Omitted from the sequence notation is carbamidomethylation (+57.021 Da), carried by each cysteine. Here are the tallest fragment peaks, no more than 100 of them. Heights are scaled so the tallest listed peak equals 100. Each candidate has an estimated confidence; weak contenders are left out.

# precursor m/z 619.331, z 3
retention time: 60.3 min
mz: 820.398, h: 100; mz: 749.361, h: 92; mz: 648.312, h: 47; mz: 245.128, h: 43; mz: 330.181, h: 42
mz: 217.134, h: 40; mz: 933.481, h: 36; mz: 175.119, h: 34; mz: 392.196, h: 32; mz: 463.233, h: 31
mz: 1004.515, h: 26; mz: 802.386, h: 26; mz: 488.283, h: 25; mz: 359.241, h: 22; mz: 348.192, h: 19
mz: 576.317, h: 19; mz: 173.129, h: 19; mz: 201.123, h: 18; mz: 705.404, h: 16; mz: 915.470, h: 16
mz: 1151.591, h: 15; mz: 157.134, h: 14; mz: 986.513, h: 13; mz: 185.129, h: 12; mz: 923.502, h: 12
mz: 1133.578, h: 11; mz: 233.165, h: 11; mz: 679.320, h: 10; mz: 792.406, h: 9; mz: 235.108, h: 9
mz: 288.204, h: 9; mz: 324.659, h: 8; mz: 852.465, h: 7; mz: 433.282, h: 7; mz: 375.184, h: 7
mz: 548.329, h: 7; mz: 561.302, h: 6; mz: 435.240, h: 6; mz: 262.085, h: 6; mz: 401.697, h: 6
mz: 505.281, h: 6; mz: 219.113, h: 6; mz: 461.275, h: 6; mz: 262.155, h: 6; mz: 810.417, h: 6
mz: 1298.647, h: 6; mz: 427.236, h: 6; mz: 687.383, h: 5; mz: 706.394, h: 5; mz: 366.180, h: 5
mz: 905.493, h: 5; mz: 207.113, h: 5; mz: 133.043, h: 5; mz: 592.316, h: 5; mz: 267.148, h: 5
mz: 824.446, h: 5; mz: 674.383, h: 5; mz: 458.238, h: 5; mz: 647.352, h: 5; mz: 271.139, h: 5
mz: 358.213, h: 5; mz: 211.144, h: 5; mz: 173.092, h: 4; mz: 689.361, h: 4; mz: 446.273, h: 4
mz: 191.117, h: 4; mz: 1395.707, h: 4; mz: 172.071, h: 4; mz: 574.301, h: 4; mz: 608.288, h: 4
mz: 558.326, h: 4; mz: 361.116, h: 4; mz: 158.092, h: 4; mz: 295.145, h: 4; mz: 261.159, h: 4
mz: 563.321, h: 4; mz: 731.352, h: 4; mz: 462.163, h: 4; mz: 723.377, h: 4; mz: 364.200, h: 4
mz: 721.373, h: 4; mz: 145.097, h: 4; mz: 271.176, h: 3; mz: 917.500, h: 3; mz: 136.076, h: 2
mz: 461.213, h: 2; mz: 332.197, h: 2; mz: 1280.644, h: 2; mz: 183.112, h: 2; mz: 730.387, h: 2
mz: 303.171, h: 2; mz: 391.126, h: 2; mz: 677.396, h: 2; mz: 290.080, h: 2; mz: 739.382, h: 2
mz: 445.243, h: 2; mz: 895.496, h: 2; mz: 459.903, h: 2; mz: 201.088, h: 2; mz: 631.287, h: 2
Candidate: LSFLPFFALATCEALR (99%)
Modified residues: only the fixed ones | Molecular formula: C88H134N20O22S | Theoretical neutral mass: 1854.9702 Da | Share of listed intensity explained: 86% | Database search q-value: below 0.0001 | Protein match: Dihydrolipoamide acetyltransferase component of pyruvate dehydrogenase complex (sucB, Q0RFF3) | Protein positions: 320-335 | Neutral mass: 1854.971 Da | Order not fixed by the main ion series: L1-S2
Matched peaks: 133.043 [Imm-C(cam)], 145.097 [int AT-CO], 157.134 [int AL-CO], 158.092 [y(1)-NH3+], 173.092 [int AT], 173.129 [a(2)+], 175.119 [y(1)+], 183.112 [b(2)-H2O+], 185.129 [int AL], 191.117 [int FA-CO], 201.088 [int EA], 201.123 [b(2)+], 207.113 [int SF-CO], 211.144 [int LP], 217.134 [int PF-CO], 219.113 [int FA], 233.165 [int FL-CO], 235.108 [int SF], 245.128 [int PF], 261.159 [int FL], 262.085 [int TC], 267.148 [int FF-CO], 271.176 [y(2)-NH3+], 288.204 [y(2)+], 290.080 [int CE], 295.145 [int FF], 324.659 [y(5)++], 330.181 [b(3)-H2O+], 332.197 [int FAL], 348.192 [b(3)+], 358.213 [int FLP], 359.241 [y(3)+], 361.116 [int CEA], 366.180 [y(6)-H2O++], 375.184 [y(6)++], 391.126 [int TCE], 392.196 [int PFF], 401.697 [y(7)-H2O++], 433.282 [a(4)+], 445.243 [int SFLP], 458.238 [y(8)-H2O++], 461.275 [b(4)+], 462.163 [int ATCE], 463.233 [int PFFA], 488.283 [y(4)+], 505.281 [int FLPF], 558.326 [b(5)+], 576.317 [int PFFAL], 631.287 [y(5)-NH3+], 647.352 [int PFFALA], 648.312 [y(5)+], 687.383 [b(6)-H2O+], 731.352 [y(6)-H2O+], 749.361 [y(6)+], 802.386 [y(7)-H2O+], 820.398 [y(7)+], 852.465 [b(7)+], 905.493 [b(8)-H2O+], 915.470 [y(8)-H2O+], 923.502 [b(8)+], 933.481 [y(8)+], 986.513 [y(9)-H2O+], 1004.515 [y(9)+], 1133.578 [y(10)-H2O+], 1151.591 [y(10)+], 1280.644 [y(11)-H2O+], 1298.647 [y(11)+], 1395.707 [y(12)+]

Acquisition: The sample derives from Frankia alni ACN14a. Sample details: strain: ACN14a. Proteins were cut into peptides with trypsin. These spectra were measured on Q Exactive.